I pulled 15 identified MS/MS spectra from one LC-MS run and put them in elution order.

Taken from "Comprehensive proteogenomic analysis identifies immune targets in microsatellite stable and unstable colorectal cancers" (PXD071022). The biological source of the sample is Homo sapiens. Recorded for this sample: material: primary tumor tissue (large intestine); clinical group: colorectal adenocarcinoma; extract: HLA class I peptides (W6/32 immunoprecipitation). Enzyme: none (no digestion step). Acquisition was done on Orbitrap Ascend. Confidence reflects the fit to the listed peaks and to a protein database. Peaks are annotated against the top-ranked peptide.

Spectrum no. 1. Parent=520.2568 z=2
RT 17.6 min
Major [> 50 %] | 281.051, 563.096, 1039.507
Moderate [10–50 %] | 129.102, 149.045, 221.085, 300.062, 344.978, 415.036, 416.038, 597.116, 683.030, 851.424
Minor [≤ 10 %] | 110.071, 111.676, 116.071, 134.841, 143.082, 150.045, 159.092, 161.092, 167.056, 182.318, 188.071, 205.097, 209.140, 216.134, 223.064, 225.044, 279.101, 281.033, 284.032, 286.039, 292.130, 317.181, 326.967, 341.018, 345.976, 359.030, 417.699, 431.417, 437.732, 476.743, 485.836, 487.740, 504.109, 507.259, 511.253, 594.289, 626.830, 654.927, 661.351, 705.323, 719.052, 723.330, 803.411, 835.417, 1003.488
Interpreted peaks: 205.097 [y1], 292.130 [y2], 507.259 [y4], 594.289 [y5], 723.330 [y6], 851.424 [y7], 476.743 [y8++], 317.181 [b3], 661.351 [b6], 835.417 [b8], 705.323 [y6-H2O], 417.699 [y7-NH3++], 161.092 [a2], 511.253 [parent-H2O++], 1039.507 [parent], 159.092 [imm. W]
Peptide matches:
  STKESKSSW (good)
Monoisotopic mass: 1038.4982 Da; Protein: Centrosomal protein of 95 kDa (CEP95, Q96GE4); Measured neutral mass: 1038.499 Da

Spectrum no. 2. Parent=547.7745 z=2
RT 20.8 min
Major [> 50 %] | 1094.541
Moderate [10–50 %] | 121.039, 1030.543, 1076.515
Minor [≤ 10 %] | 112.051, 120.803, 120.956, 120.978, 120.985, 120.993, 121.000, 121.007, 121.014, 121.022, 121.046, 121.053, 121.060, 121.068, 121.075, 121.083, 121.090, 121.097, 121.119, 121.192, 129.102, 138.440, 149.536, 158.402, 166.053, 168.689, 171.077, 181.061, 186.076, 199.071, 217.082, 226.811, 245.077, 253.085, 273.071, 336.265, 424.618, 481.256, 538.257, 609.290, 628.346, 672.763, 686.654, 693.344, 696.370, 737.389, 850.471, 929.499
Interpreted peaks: 166.053 [y1], 253.085 [y2], 609.290 [y5], 737.389 [y6], 850.471 [y7], 245.077 [b2], 929.499 [b8], 481.256 [y8-H2O++], 217.082 [a2], 1094.541 [parent]
Peptide matches:
  DELKKEVSM(+15.99) (good)
Monoisotopic mass: 1093.5325 Da; Protein: Sodium/potassium-transporting ATPase subunit alpha-1 (ATP1A1, P05023); Measured neutral mass: 1093.534 Da

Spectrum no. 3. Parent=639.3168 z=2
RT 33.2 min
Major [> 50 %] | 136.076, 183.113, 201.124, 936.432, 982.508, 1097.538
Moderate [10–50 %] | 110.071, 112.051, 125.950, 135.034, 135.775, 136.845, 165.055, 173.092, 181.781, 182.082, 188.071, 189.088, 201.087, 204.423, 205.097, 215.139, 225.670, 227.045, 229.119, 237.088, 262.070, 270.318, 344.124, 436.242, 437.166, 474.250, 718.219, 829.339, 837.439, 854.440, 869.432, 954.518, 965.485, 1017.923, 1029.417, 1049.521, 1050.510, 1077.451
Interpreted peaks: 182.082 [y1], 936.432 [y7], 1049.521 [y8], 229.119 [b2], 982.508 [b8], 965.485 [b8-NH3], 201.124 [a2], 954.518 [a8], 136.076 [imm. Y]
Peptide matches:
  EVLNRQNQNY (firm)
Monoisotopic mass: 1276.6160 Da; Protein: Ninein-like protein (NINL, Q9Y2I6); Measured neutral mass: 1276.619 Da

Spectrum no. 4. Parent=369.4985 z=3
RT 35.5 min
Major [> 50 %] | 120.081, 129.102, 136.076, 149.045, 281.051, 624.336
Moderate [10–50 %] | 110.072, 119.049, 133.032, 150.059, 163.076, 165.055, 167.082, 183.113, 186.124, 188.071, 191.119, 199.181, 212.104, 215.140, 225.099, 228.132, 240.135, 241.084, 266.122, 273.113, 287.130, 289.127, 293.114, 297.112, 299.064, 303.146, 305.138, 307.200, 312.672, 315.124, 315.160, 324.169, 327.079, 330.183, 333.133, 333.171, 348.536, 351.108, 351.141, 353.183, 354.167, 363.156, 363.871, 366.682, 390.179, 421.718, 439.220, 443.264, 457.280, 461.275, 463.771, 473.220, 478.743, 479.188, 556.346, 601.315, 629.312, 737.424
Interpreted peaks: 150.059 [y1], 473.220 [y4], 601.315 [y5], 366.682 [y6++], 110.072 [imm. H]
Peptide matches:
  NEMMKSHVM (good)
Monoisotopic mass: 1105.4719 Da; Protein: DNA-binding protein Ikaros (IKZF1, Q13422); Measured neutral mass: 1105.474 Da

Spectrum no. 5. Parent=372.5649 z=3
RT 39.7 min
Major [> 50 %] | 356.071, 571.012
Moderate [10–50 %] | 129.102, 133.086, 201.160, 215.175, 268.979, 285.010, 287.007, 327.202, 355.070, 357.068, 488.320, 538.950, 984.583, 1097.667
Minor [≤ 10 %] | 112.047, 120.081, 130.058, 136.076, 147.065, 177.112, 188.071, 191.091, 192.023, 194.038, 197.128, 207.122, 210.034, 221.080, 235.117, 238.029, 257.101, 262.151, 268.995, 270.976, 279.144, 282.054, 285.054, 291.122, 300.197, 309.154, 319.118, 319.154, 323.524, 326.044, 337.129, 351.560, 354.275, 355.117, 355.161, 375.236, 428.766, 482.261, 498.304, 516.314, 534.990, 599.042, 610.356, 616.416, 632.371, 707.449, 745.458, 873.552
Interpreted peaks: 375.236 [y3], 488.320 [y4], 616.416 [y5], 745.458 [y6], 873.552 [y7], 984.583 [b8], 300.197 [y5-NH3++], 428.766 [y7-NH3++], 177.112 [b3-H2O++], 482.261 [b4-H2O], 610.356 [b5-H2O]
Peptide matches:
  ELKEKLRSI (good)
Monoisotopic mass: 1114.6710 Da; Protein: Alpha-2-macroglobulin receptor-associated protein (LRPAP1, P30533); Measured neutral mass: 1114.673 Da

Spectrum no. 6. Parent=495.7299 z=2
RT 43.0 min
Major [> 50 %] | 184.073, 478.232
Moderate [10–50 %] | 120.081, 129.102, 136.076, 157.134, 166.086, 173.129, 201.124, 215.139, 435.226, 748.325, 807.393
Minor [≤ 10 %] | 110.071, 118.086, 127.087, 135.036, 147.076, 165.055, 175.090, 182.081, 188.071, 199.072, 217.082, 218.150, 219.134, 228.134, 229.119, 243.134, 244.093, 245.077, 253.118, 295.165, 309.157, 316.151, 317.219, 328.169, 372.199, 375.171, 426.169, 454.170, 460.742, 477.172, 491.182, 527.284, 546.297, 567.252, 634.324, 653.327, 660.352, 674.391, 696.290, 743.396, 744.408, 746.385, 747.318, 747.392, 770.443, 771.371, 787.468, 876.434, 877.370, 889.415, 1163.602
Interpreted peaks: 182.081 [y1], 295.165 [y2], 748.325 [y6], 877.370 [y7], 243.134 [b2], 696.290 [b6], 215.139 [a2], 110.071 [imm. H], 136.076 [imm. Y]
Peptide matches:
  LEDNSHLY (good)
Monoisotopic mass: 989.4454 Da; Protein: Protein angel homolog 2 (ANGEL2, Q5VTE6); Measured neutral mass: 989.445 Da

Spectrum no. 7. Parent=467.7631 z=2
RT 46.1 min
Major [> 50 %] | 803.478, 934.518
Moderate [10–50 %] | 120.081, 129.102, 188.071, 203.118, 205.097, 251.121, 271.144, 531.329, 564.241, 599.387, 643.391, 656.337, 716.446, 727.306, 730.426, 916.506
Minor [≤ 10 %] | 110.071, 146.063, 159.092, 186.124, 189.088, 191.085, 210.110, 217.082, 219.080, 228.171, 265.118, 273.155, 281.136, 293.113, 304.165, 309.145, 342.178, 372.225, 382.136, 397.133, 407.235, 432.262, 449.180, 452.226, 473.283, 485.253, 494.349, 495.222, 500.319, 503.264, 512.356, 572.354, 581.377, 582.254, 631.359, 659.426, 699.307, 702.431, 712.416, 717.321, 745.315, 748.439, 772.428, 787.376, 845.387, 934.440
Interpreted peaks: 205.097 [y1], 304.165 [y2], 432.262 [y3], 531.329 [y4], 659.426 [y5], 716.446 [y6], 803.478 [y7], 219.080 [b2], 503.264 [b5], 631.359 [b6], 730.426 [b7], 485.253 [b5-H2O], 712.416 [b7-H2O], 191.085 [a2], 702.431 [a7], 934.518 [parent], 273.155 [int. SGK], 372.225 [int. SGKV], 159.092 [imm. W]
Peptide matches:
  MSGKVKVW (firm)
Monoisotopic mass: 933.5106 Da; Measured neutral mass: 933.512 Da

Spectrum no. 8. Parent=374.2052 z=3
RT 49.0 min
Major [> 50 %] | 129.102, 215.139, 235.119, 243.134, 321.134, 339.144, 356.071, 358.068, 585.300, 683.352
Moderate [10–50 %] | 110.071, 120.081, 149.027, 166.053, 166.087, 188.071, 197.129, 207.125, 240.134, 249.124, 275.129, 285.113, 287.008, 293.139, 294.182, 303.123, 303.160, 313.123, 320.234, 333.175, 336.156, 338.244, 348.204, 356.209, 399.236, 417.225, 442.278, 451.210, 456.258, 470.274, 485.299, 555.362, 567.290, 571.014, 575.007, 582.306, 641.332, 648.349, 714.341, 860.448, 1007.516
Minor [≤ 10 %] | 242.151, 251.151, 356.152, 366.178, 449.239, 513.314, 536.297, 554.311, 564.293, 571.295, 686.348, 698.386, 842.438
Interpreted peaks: 166.087 [y1], 294.182 [y2], 1007.516 [y8], 243.134 [b2], 399.236 [b3], 470.274 [b4], 698.386 [b6], 215.139 [a2], 442.278 [a4], 120.081 [imm. F]
Peptide matches:
  LERAIDEKF (firm)
Monoisotopic mass: 1119.5924 Da; Protein: Myomegalin (PDE4DIP, Q5VU43); Measured neutral mass: 1119.594 Da

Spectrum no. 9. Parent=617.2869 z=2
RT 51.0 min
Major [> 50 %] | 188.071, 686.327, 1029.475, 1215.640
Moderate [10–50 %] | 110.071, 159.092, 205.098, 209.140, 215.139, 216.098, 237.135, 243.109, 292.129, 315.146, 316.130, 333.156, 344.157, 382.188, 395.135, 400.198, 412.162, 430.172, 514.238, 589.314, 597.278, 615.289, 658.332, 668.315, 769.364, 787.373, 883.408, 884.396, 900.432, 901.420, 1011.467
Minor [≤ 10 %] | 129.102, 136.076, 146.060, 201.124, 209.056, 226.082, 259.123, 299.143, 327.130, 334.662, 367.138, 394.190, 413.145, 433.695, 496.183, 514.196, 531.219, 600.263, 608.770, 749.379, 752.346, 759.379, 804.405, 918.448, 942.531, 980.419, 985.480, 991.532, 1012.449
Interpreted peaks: 205.098 [y1], 333.156 [y2], 237.135 [b2], 400.198 [b3], 514.238 [b4], 615.289 [b5], 686.327 [b6], 787.373 [b7], 394.190 [b7++], 901.420 [b8], 1029.475 [b9], 315.146 [y2-H2O], 316.130 [y2-NH3], 430.172 [y3-NH3], 531.219 [y4-NH3], 980.419 [y8-NH3], 382.188 [b3-H2O], 597.278 [b5-H2O], 299.143 [b5-H2O++], 668.315 [b6-H2O], 334.662 [b6-H2O++], 769.364 [b7-H2O], 883.408 [b8-H2O], 884.396 [b8-NH3], 1011.467 [b9-H2O], 1012.449 [b9-NH3], 209.140 [a2], 658.332 [a6], 759.379 [a7], 608.770 [parent-NH3++], 216.098 [int. NT], 243.109 [int. NQ], 344.157 [int. TNQ], 110.071 [imm. H], 136.076 [imm. Y], 159.092 [imm. W]
Peptide matches:
  HVYNTATNQW (firm)
Monoisotopic mass: 1232.5574 Da; Measured neutral mass: 1232.559 Da

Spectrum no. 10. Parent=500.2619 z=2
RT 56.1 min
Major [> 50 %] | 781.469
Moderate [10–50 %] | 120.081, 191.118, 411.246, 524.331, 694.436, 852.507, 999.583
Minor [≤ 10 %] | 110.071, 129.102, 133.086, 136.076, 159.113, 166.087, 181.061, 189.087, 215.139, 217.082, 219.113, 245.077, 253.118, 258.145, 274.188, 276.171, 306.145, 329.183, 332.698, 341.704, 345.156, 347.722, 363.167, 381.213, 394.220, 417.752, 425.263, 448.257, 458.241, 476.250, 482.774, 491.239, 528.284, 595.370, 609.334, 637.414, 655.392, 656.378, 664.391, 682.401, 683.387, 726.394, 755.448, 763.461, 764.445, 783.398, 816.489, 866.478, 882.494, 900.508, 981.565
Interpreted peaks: 166.087 [y1], 253.118 [y2], 381.213 [y3], 528.284 [y4], 656.378 [y5], 755.448 [y6], 245.077 [b2], 866.478 [y7-H2O], 217.082 [a2], 120.081 [imm. F]
Peptide matches:
  DEVKFKSF (good)
Monoisotopic mass: 998.5073 Da; Protein: E3 ubiquitin-protein ligase Jade-2 (JADE2, Q9NQC1); Measured neutral mass: 998.509 Da
Probable second peptide in the scan: FASGLIHRV [z=2] - 219.113 [b2], 274.188 [y2], 306.145 [b3], 363.167 [b4], 411.246 [y3], 476.250 [b5], 524.331 [y4], 637.414 [y5], 694.436 [y6], 726.394 [b7], 781.469 [y7], 852.507 [y8], 882.494 [b8]

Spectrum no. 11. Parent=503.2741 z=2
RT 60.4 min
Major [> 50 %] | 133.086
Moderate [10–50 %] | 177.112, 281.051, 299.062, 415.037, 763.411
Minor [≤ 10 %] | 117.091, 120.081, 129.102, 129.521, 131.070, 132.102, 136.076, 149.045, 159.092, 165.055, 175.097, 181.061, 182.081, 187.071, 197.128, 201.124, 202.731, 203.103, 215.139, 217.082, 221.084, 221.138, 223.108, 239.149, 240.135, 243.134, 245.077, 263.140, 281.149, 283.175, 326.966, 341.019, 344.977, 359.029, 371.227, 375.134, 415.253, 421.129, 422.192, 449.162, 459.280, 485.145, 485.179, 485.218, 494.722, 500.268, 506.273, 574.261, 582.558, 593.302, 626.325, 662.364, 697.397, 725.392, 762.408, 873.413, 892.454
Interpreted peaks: 132.102 [y1], 263.140 [y2], 506.273 [y4], 763.411 [y6], 892.454 [y7], 243.134 [b2], 371.227 [b3], 500.268 [b4], 725.392 [b6-H2O], 215.139 [a2]
Peptide matches:
  IEKERSML (good)
  LEKEMRSL (speculative)
Monoisotopic mass: 1004.5325 Da; Protein: Zinc finger protein 292 (ZNF292, O60281); Measured neutral mass: 1004.534 Da

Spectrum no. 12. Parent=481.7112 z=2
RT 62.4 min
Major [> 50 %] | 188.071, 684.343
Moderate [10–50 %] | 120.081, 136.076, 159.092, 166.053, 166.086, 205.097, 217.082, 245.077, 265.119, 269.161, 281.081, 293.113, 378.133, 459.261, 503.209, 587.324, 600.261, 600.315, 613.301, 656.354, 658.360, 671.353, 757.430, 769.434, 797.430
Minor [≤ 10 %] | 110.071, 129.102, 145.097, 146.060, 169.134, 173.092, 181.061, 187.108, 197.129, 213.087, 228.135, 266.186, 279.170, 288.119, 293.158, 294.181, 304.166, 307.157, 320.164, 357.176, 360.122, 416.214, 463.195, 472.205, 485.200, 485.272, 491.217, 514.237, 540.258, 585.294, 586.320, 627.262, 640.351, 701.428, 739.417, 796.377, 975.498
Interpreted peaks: 166.053 [y1], 281.081 [y2], 378.133 [y3], 491.217 [y4], 245.077 [b2], 472.205 [b4], 585.294 [b5], 360.122 [y3-H2O], 217.082 [a2]
Peptide matches:
  DEINLPDM(+15.99) (good)
Monoisotopic mass: 961.4063 Da; Protein: Cytoplasmic dynein 1 heavy chain 1 (DYNC1H1, Q14204); Measured neutral mass: 961.408 Da
Probable second peptide in the scan: TADSQPPVF [z=2] - 166.086 [y1], 173.092 [b2], 288.119 [b3], 459.261 [y4], 503.209 [b5], 587.324 [y5], 600.261 [b6]

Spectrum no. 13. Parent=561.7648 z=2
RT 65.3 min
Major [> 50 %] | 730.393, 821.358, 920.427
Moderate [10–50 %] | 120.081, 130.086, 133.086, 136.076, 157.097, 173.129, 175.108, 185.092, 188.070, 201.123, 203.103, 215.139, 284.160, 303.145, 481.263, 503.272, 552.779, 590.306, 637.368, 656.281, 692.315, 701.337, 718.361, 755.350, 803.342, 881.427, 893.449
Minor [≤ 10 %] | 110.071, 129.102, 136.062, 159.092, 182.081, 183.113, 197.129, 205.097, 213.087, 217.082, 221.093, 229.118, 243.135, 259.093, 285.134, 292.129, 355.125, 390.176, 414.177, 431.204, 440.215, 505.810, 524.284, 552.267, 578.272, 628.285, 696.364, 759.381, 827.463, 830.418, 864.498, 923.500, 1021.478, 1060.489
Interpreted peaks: 303.145 [y2], 431.204 [y3], 578.272 [y4], 821.358 [y6], 920.427 [y7], 1021.478 [y8], 203.103 [b2], 285.134 [y2-H2O], 414.177 [y3-NH3], 185.092 [b2-H2O], 284.160 [b3-H2O], 175.108 [a2], 173.129 [int. TV-CO], 183.113 [int. TV-H2O], 201.123 [int. TV], 229.118 [int. VE], 390.176 [int. NFQ], 110.071 [imm. H], 120.081 [imm. F]
Peptide matches:
  TTVENFQHF (firm)
Monoisotopic mass: 1121.5142 Da; Protein: Ubiquitin-like modifier-activating enzyme 5 (UBA5, Q9GZZ9); Measured neutral mass: 1121.515 Da
Probable second peptide in the scan: ELYQSARAW [z=2] - 205.097 [y1], 243.135 [b2], 503.272 [y4], 590.306 [y5], 718.361 [y6], 881.427 [y7]

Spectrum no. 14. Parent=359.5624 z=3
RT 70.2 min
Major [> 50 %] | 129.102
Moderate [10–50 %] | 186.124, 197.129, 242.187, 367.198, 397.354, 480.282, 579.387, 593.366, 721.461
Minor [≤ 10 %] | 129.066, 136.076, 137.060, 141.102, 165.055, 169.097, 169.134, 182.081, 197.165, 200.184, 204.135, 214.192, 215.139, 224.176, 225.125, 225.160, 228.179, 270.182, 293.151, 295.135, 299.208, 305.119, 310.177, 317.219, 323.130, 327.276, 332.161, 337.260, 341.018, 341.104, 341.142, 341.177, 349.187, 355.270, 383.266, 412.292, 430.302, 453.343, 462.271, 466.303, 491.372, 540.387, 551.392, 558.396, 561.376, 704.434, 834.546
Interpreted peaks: 182.081 [y1], 310.177 [y2], 367.198 [y3], 480.282 [y4], 593.366 [y5], 721.461 [y6], 834.546 [y7], 293.151 [y2-NH3], 349.187 [y3-H2O], 462.271 [y4-H2O], 704.434 [y6-NH3], 225.125 [b2-H2O], 466.303 [b4-H2O], 579.387 [b5-H2O], 215.139 [a2], 299.208 [int. IGK], 355.270 [int. IIK], 412.292 [int. KIIG], 136.076 [imm. Y]
Peptide matches:
  EIIKIIGKY (firm)
Monoisotopic mass: 1075.6641 Da; Protein: Protein furry homolog-like (FRYL, O94915); Measured neutral mass: 1075.665 Da

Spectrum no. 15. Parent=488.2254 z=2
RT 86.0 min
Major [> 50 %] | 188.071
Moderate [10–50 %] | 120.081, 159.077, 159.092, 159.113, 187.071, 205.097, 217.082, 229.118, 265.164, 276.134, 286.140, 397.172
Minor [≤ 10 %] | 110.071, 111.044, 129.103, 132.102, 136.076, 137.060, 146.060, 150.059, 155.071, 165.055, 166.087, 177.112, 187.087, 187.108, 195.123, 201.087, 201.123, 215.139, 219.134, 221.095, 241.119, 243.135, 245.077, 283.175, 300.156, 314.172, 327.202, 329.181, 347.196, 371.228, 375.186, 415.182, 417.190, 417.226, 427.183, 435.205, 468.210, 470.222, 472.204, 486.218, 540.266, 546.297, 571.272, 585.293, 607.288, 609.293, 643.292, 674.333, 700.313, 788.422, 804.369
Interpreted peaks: 205.097 [y1], 276.134 [y2], 187.071 [b2], 286.140 [b3], 472.204 [b5], 571.272 [b6], 700.313 [b7], 187.087 [y1-H2O], 159.077 [a2], 300.156 [int. VEA], 415.182 [int. GEVE], 159.092 [imm. W]
Peptide matches:
  DAVGEVEAW (firm)
Monoisotopic mass: 974.4345 Da; Protein: CCN family member 4 (CCN4, O95388); Measured neutral mass: 974.436 Da